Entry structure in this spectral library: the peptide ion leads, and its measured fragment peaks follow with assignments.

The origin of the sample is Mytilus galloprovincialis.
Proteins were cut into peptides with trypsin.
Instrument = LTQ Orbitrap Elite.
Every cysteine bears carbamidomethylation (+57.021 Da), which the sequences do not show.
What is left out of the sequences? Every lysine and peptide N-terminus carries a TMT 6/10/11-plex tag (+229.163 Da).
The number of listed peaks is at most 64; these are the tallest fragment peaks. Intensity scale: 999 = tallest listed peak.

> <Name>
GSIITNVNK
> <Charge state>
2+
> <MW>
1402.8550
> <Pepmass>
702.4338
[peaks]
[107.893:20] [165.417:22]
[180.181:18] [188.160:21]
[202.407:19] [219.986:18]
[230.171:472][whole tag] [233.065:19]
[253.242:584] [255.249:29]
[257.255:633] [259.262:25]
[261.269:999] [266.297:22]
[287.191:52][b1] [287.796:20]
[328.100:19] [346.229:55][a2]
[351.312:18] [374.224:170][b2]
[376.276:84][y1] [384.222:20]
[429.086:33] [459.314:191][a3]
[487.308:280][b3] [490.320:142][y2]
[492.213:23] [510.683:22]
[539.381:26] [572.396:69][a4]
[589.385:51][y3] [600.393:189][b4]
[673.446:34] [690.849:28]
[705.484:24] [721.682:27]
[804.478:315][y5] [815.482:333][b6]
[877.051:29] [900.802:29]
[905.761:30] [914.550:101][b7]
[917.567:166][y6] [931.558:35]
[1028.592:65][b8] [1029.575:59]
[1077.667:41] [1117.673:40][y8]
[1174.697:46] [1188.616:42]
[1208.749:37] [1228.699:38]
[1229.713:59] [1230.692:38]
[1232.722:48] [1233.286:32]
[1245.742:124] [1246.740:622]
[1248.747:87] [1288.400:44]
[1299.393:37] [1301.077:37]
[1345.917:38] [1394.519:37]
Assignment confidence: firm

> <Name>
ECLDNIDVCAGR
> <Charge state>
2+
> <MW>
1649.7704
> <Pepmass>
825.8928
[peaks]
[122.064:41] [132.645:38]
[175.119:100][y1] [175.330:45]
[184.955:42] [186.153:39]
[188.159:52] [215.585:39]
[226.556:41] [229.567:45]
[230.171:162][whole tag] [230.214:41]
[248.977:39] [253.242:299]
[254.569:54] [255.261:308]
[259.274:287] [260.107:37]
[263.813:39] [296.951:40]
[303.177:44][y3] [308.881:40]
[331.217:84][a1] [334.364:42]
[340.393:48] [343.163:79][int LDN]
[356.842:69] [359.213:103][b1]
[411.589:62] [429.088:55]
[495.206:50] [519.242:54][b2]
[519.981:52] [562.276:361][y5]
[567.257:53] [596.947:57]
[604.333:99][a3] [613.477:50]
[632.325:53][b3] [684.890:56]
[740.824:69] [747.353:201][b4]
[760.882:65] [782.958:60]
[861.399:283][b5] [876.061:67]
[902.334:64] [904.428:165][y8]
[915.402:61] [926.078:62]
[949.871:70] [1004.866:74]
[1019.452:136][y9] [1028.156:99]
[1041.337:64] [1089.502:502][b7]
[1177.662:70] [1292.572:160][y11]
[1380.035:73] [1475.642:115]
[1488.149:89] [1492.638:176]
[1493.646:999] [1496.649:243]
Assignment confidence: firm

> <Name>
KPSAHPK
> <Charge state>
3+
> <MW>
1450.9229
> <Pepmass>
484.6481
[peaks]
[110.071:291][Imm-H] [132.142:37]
[176.160:42] [188.160:50]
[230.170:423][whole tag] [247.197:36]
[253.242:450] [255.248:38]
[257.255:584] [259.262:53]
[261.269:999] [315.202:47]
[317.204:46] [365.194:47]
[376.276:132][y1] [393.189:32][int PSAH]
[402.310:32] [429.089:41]
[429.302:41] [430.303:128]
[473.329:933][y2] [501.737:28]
[559.433:40][a1] [587.427:215][b1]
[610.385:37][y3] [616.610:27]
[631.398:91] [650.347:93]
[681.424:29][y4] [684.425:43]
[720.105:33] [758.340:28]
[771.511:30][b3] [792.053:31]
[794.485:80] [812.519:58]
[813.413:32] [814.554:104][a4]
[821.482:86] [823.480:83]
[842.552:177][b4] [842.709:30]
[848.672:29] [863.607:32]
[865.507:271][y6] [933.880:28]
[937.822:31] [951.607:90][a5]
[979.603:93][b5] [1001.446:38]
[1084.501:31] [1086.402:35]
[1136.683:68] [1138.680:32]
[1158.648:33] [1185.428:40]
[1292.087:38] [1316.368:37]
[1369.459:35] [1374.325:38]
[1377.934:38] [1436.043:38]
[1449.243:40] [1455.964:58]
Assignment confidence: firm

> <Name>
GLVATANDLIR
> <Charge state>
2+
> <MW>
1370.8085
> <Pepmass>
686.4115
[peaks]
[110.071:160] [120.080:39]
[158.092:47][y1-NH3] [175.119:379][y1]
[188.159:45] [199.180:42]
[230.077:48][int ND] [230.170:342][whole tag]
[253.242:703] [255.248:37]
[255.261:611] [259.197:61][a1]
[259.274:759] [271.177:61][y2-NH3]
[287.191:137][b1] [301.113:48][int AND]
[351.311:31] [372.280:153][a2]
[376.275:31] [400.276:240][b2]
[401.287:413][y3] [402.162:42][int TAND]
[471.348:63][a3] [499.287:39][y4-NH3]
[499.343:210][b3] [516.315:33][y4]
[570.381:303][b4] [613.330:30][y5-NH3]
[627.402:29] [628.388:97]
[630.353:41][y5] [643.433:31][a5]
[653.415:47][b5-H2O] [671.430:226][b5]
[681.366:27] [701.396:57][y6]
[742.466:122][b6] [757.432:163]
[779.458:33] [802.438:53][y7]
[856.507:35][b7] [873.477:208][y8]
[899.551:31] [914.474:31]
[954.510:37][b8-NH3] [970.531:27]
[971.537:759][b8] [1056.145:31]
[1068.497:29] [1080.479:27]
[1084.621:106][b9] [1118.673:27]
[1130.710:27] [1142.649:263]
[1151.258:27] [1171.668:39]
[1196.662:48] [1197.671:134]
[1199.665:91] [1213.686:478]
[1215.692:999] [1227.663:59]
[1242.677:29] [1375.115:29]
Assignment confidence: firm

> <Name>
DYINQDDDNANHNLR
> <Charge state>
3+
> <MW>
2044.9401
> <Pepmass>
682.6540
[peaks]
[101.071:90][Imm-Q] [110.071:205][Imm-H]
[136.076:94][Imm-Y] [158.092:35][y1-NH3]
[175.119:162][y1] [200.140:35]
[202.349:33] [230.170:143][whole tag]
[252.109:72][int NH] [253.241:304]
[255.248:49] [257.255:297]
[259.274:400] [288.203:90][y2]
[345.197:331][b1] [352.960:37]
[376.276:46] [402.245:117][y3]
[480.265:284][a2] [508.260:999][b2]
[539.306:183][y4] [564.801:35]
[567.932:33] [593.350:142][a3]
[621.344:452][b3] [630.267:36]
[638.369:46] [653.348:183][y5]
[665.446:48] [690.369:39]
[695.691:38] [724.385:197][y6]
[734.375:51] [735.385:403][b4]
[737.254:41] [742.359:38]
[750.826:36] [752.413:36]
[784.602:38] [796.345:40]
[804.377:70] [822.426:39]
[830.602:40] [838.428:78][y7]
[921.628:40] [950.535:47]
[953.447:82][y8] [959.170:42]
[1020.199:45] [1051.452:82][y9-NH3]
[1068.476:86][y9] [1183.501:75][y10]
[1189.583:45] [1204.598:81]
[1205.605:327] [1208.624:196]
[1210.295:51] [1232.427:49]
[1479.399:50] [1530.466:51]
[1573.702:60] [1639.356:66]
[1772.017:58] [1979.303:62]
Assignment confidence: firm

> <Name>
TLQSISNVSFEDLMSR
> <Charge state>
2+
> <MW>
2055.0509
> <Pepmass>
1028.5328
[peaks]
[110.071:86] [120.081:102][Imm-F]
[136.075:70] [175.118:228][y1]
[176.159:91] [188.160:76]
[202.083:70][int SN] [230.170:575][whole tag]
[245.125:136][y2-NH3] [253.242:516]
[255.261:602] [259.275:889]
[262.152:90][y2] [270.162:67]
[287.192:73] [303.222:163][a1]
[315.176:72] [331.218:388][b1]
[392.145:95][int FED] [416.306:110][a2]
[444.302:260][b2] [479.176:75][int SFED]
[506.275:737][y4] [544.363:134][a3]
[572.360:467][b3] [612.296:73]
[621.306:205][y5] [622.299:65]
[659.391:401][b4] [772.478:215][b5]
[859.505:179][b6] [895.873:63]
[897.410:89][y7] [945.553:101][a7]
[973.552:366][b7] [984.445:136][y8]
[1021.855:67] [1055.393:64]
[1072.610:108][b8] [1083.505:164][y9]
[1129.536:105] [1142.635:67][b9-NH3]
[1157.132:74] [1159.649:72][b9]
[1197.546:152][y10] [1265.954:70]
[1284.587:499][y11] [1304.874:79]
[1394.463:81] [1397.654:269][y12]
[1484.702:559][y13] [1493.205:77]
[1538.828:72] [1550.788:129][b12]
[1595.733:121][y14-NH3] [1612.755:385][y14]
[1709.817:90] [1725.829:346][y15]
[1826.876:278] [1877.874:90]
[1880.898:275] [1898.925:999]
[1900.955:249] [1939.522:109]
Assignment confidence: firm